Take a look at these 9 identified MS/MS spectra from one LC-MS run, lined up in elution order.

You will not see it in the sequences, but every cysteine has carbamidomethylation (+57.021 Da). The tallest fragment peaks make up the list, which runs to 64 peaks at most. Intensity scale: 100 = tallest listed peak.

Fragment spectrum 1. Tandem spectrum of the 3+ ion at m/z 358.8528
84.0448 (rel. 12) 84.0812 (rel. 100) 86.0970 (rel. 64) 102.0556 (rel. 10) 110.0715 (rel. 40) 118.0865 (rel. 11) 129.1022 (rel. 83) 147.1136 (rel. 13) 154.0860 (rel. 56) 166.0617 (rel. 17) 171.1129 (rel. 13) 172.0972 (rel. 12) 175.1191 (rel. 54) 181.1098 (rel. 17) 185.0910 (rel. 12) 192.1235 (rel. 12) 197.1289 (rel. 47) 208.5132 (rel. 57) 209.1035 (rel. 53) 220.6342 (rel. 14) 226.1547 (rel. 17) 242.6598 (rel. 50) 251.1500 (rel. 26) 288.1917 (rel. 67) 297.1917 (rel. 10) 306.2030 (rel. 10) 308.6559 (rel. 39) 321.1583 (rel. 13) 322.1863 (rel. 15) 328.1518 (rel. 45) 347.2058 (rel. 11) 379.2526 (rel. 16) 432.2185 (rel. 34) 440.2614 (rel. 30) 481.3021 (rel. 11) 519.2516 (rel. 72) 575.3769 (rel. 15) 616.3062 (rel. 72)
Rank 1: LHAHPSAADR (prob. 0.99)
Modifications: none; Precursor mass error: -0.1 ppm; Share of listed intensity explained: 34%; Backbone bonds with an ion: 7 of 9; Measured neutral mass: 1073.537 Da
Fragment ions:
- L/I immonium, 86.0970
- H immonium, 110.0715
- y1, 175.1191
- b2, 251.1500
- y6^2, 308.6559
- y9^3, 321.1583
- b3, 322.1863
- y4, 432.2185
- y5, 519.2516
- y6, 616.3062

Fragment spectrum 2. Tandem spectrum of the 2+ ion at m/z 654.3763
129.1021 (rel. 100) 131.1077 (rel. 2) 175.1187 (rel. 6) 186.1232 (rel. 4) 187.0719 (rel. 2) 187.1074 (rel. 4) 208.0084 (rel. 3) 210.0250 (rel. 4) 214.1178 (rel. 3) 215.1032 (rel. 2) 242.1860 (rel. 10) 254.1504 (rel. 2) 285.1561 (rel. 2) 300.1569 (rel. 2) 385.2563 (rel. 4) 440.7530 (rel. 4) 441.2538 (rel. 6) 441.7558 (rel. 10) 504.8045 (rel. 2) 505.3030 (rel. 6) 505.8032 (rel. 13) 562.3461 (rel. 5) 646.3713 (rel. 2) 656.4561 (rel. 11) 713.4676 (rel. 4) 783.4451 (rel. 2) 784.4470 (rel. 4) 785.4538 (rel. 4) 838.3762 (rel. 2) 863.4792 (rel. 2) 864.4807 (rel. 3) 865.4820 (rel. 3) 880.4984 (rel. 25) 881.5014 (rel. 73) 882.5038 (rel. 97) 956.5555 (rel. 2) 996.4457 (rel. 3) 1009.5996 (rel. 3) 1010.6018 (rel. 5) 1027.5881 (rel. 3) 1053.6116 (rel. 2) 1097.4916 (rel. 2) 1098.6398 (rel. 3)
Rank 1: ADIKPGNNLPLR (prob. 0.90)
Modifications: none; Precursor mass error: +1.8 ppm; Share of listed intensity explained: 11%; Backbone bonds with an ion: 6 of 11; Measured neutral mass: 1306.738 Da
Fragment ions:
- y1, 175.1187
- b2, 187.0719
- b3, 300.1569
- y3, 385.2563
- y8^2, 440.7530
- y9^2, 504.8045
- y7, 783.4451
- y8-NH3, 863.4792
- y8, 880.4984

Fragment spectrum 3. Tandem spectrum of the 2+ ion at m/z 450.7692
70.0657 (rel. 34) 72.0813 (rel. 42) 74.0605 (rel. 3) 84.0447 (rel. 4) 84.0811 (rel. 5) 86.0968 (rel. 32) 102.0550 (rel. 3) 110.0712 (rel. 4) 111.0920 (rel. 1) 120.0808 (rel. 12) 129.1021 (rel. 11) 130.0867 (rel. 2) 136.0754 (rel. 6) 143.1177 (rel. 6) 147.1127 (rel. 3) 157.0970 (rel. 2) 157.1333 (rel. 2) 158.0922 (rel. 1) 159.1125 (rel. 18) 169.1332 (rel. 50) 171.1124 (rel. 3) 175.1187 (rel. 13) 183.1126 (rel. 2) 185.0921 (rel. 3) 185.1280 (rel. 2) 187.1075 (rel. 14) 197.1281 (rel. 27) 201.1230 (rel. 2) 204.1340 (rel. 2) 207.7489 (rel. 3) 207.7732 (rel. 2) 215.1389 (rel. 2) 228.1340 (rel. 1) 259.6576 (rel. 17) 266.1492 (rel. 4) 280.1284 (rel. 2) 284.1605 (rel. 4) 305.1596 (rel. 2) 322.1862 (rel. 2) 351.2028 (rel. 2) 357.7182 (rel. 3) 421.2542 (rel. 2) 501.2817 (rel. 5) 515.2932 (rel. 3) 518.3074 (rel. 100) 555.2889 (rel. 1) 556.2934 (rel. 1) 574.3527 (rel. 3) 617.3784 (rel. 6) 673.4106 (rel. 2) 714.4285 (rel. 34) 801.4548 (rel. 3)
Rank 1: VSPVPVFR (prob. 0.99)
Modifications: none; Precursor mass error: +1.1 ppm; Share of listed intensity explained: 77%; Backbone bonds with an ion: 7 of 7; Measured neutral mass: 899.524 Da
Fragment ions:
- P immonium, 70.0657
- V immonium, 72.0813
- F immonium, 120.0808
- internal SP-CO, 157.0970
- y1-NH3, 158.0922
- a2, 159.1125
- internal PV-CO, 169.1332
- y1, 175.1187
- internal SP, 185.0921
- b2, 187.1075
- internal PV, 197.1281
- y4^2, 259.6576
- b3-H2O, 266.1492
- b3, 284.1605
- y2-NH3, 305.1596
- y2, 322.1862
- y6^2, 357.7182
- y3, 421.2542
- y4-NH3, 501.2817
- y4, 518.3074
- y5, 617.3784
- y6, 714.4285
- y7, 801.4548

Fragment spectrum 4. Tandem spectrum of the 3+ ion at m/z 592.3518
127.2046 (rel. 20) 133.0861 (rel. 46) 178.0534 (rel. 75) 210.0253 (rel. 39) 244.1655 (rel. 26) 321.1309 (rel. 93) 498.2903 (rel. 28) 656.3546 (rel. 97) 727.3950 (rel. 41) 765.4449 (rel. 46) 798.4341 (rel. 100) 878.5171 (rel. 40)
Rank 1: LPAVPSTVLVAAPDVTPK (prob. 0.90)
Modifications: none; Precursor mass error: +5.4 ppm; Share of listed intensity explained: 58%; Backbone bonds with an ion: 6 of 17; Measured neutral mass: 1774.034 Da
Fragment ions:
- y2, 244.1655
- internal PSTVL, 498.2903
- y6, 656.3546
- y7, 727.3950
- b8, 765.4449
- y8, 798.4341
- b9, 878.5171

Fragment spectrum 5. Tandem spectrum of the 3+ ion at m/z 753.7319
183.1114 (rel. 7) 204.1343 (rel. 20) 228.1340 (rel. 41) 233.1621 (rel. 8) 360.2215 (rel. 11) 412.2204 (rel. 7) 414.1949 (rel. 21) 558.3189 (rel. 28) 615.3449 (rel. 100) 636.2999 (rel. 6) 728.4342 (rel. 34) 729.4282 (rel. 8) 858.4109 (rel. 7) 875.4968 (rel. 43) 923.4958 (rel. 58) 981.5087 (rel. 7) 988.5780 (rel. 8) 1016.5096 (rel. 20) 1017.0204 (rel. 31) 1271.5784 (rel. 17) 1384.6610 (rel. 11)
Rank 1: AGVADPDRPTGSFLFLGPTGVGK (prob. 0.90)
Modifications: none; Precursor mass error: +1.9 ppm; Share of listed intensity explained: 85%; Backbone bonds with an ion: 9 of 22; Measured neutral mass: 2258.174 Da
Fragment ions:
- y2, 204.1343
- b3, 228.1340
- y4, 360.2215
- b5, 414.1949
- y6, 558.3189
- y7, 615.3449
- b13^2, 636.2999
- y8, 728.4342
- y9, 875.4968
- y18^2, 923.4958
- y10, 988.5780
- y20^2, 1016.5096
- b13, 1271.5784
- b14, 1384.6610

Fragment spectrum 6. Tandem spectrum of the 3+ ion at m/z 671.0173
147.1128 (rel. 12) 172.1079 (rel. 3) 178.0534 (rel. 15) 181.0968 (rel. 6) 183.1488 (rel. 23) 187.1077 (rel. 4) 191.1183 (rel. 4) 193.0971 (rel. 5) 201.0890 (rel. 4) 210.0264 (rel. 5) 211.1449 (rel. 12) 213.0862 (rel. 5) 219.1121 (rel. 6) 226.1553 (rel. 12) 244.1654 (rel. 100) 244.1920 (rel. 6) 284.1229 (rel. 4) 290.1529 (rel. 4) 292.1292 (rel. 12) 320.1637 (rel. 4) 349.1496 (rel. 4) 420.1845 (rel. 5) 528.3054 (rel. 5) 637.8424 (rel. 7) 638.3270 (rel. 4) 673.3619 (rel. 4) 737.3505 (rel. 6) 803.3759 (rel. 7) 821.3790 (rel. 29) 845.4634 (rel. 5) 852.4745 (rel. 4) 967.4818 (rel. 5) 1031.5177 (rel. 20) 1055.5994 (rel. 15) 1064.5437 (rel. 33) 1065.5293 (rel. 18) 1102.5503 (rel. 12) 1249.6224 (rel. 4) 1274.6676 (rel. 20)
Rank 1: VGYQAFAPLPDAFFKDPK (prob. 0.90)
Modifications: none; Precursor mass error: +2.5 ppm; Share of listed intensity explained: 62%; Backbone bonds with an ion: 8 of 17; Measured neutral mass: 2010.030 Da
Fragment ions:
- y1, 147.1128
- internal PL-CO, 183.1488
- internal AF-CO, 191.1183
- internal PL, 211.1449
- internal PD, 213.0862
- internal AF, 219.1121
- y2-H2O, 226.1553
- y2, 244.1654
- internal PDA, 284.1229
- internal YQ, 292.1292
- b3, 320.1637
- internal GYQ, 349.1496
- internal GYQA, 420.1845
- y11^2, 637.8424
- y12^2, 673.3619
- b7, 737.3505
- y7, 852.4745
- y8, 967.4818
- y9, 1064.5437
- y11, 1274.6676

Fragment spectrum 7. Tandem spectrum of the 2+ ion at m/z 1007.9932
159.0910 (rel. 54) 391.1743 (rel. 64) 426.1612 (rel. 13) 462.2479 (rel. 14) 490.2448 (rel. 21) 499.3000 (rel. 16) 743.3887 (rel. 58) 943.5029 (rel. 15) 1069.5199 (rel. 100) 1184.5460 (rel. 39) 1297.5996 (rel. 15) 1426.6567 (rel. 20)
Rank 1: FGWVVEIDPNDPDSTPVK (prob. 0.90)
Modifications: none; Precursor mass error: +1.7 ppm; Share of listed intensity explained: 86%; Backbone bonds with an ion: 6 of 17; Measured neutral mass: 2013.972 Da
Fragment ions:
- W immonium, 159.0910
- b3, 391.1743
- a4, 462.2479
- b4, 490.2448
- y7, 743.3887
- y10, 1069.5199
- y11, 1184.5460
- y13, 1426.6567

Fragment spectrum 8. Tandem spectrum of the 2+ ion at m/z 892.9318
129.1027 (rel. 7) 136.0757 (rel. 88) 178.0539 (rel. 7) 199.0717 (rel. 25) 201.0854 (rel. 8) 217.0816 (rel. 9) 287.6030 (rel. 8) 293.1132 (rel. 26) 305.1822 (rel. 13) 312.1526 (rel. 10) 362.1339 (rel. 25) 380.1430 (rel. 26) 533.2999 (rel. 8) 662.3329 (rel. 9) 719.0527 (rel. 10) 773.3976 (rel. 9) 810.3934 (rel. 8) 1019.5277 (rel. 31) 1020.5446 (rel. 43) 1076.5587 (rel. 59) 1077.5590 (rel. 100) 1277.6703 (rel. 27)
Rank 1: ESYESLGPLFEDISAK (prob. 0.90)
Modifications: none; Precursor mass error: -1.4 ppm; Share of listed intensity explained: 58%; Backbone bonds with an ion: 7 of 15; Measured neutral mass: 1783.849 Da
Fragment ions:
- y1-H2O, 129.1027
- Y immonium, 136.0757
- b2-H2O, 199.0717
- b2, 217.0816
- internal YE, 293.1132
- y3, 305.1822
- b3-H2O, 362.1339
- b3, 380.1430
- y5, 533.2999
- y6, 662.3329
- y9, 1019.5277
- y10, 1076.5587

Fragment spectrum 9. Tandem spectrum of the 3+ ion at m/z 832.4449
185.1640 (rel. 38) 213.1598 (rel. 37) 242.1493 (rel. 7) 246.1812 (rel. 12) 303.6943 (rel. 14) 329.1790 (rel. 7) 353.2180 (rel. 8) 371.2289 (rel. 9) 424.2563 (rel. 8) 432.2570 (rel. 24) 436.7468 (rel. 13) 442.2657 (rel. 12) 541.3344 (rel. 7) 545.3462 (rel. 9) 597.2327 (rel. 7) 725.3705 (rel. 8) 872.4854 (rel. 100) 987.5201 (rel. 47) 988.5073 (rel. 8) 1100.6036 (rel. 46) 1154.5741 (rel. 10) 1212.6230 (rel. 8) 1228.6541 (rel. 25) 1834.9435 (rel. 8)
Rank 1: VLASAVANAENNLQLDPETLWVK (prob. 0.99)
Modifications: none; Precursor mass error: +2.4 ppm; Share of listed intensity explained: 89%; Backbone bonds with an ion: 12 of 22; Measured neutral mass: 2494.313 Da
Fragment ions:
- a2, 185.1640
- b2, 213.1598
- internal LQ, 242.1493
- y2, 246.1812
- internal ASAV, 329.1790
- b4-H2O, 353.2180
- b4, 371.2289
- b5-H2O, 424.2563
- y3, 432.2570
- y7^2, 436.7468
- b5, 442.2657
- b6, 541.3344
- y4, 545.3462
- y7, 872.4854
- y8, 987.5201
- y9, 1100.6036
- b12, 1154.5741
- y10, 1228.6541

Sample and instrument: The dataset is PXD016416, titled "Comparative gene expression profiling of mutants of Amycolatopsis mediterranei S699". Sample organism: Amycolatopsis mediterranei S699. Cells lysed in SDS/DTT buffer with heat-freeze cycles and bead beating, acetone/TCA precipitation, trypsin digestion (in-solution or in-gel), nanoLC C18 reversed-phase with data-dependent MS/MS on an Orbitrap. Sample conditions: material: cells. Enzyme used for proteolysis: trypsin. Spectra from Q Exactive.